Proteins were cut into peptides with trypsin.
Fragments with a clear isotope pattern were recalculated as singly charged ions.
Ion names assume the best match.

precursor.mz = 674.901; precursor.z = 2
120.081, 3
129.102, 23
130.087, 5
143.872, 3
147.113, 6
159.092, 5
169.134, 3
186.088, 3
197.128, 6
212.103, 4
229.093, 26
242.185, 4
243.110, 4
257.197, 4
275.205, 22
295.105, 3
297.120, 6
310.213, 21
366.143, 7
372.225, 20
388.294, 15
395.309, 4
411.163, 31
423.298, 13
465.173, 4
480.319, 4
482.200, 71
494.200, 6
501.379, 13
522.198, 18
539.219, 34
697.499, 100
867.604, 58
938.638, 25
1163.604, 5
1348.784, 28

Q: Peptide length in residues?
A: 14 residues in total.

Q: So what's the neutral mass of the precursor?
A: Mass (neutral) 1347.787 Da, computed as (m/z − 1.00728) × 2.

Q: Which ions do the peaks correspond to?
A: {"147.11": "y1 +K", "275.21": "y2 +K", "388.29": "y3 +I", "501.38": "y4 +I", "697.50": "y6 +PV", "867.60": "y8 +GI", "938.64": "y9 +A", "297.12": "b4", "411.16": "b5 +N", "482.20": "b6 +A", "539.22": "b7 +G", "129.10": "y1-18", "130.09": "y1-17", "257.20": "y2-18", "465.17": "b6-17", "522.20": "b7-17", "212.10": "a3", "169.13": "int. PV-28", "186.09": "int. NA", "197.13": "int. PV", "229.09": "int. GGN", "242.19": "int. IK", "243.11": "int. GNA", "310.21": "int. IPV", "423.30": "int. IPVI"}

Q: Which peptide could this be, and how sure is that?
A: [Gln->pyro-Glu]-QAGGNAGIPVIIKK
How sure: near certain, 99%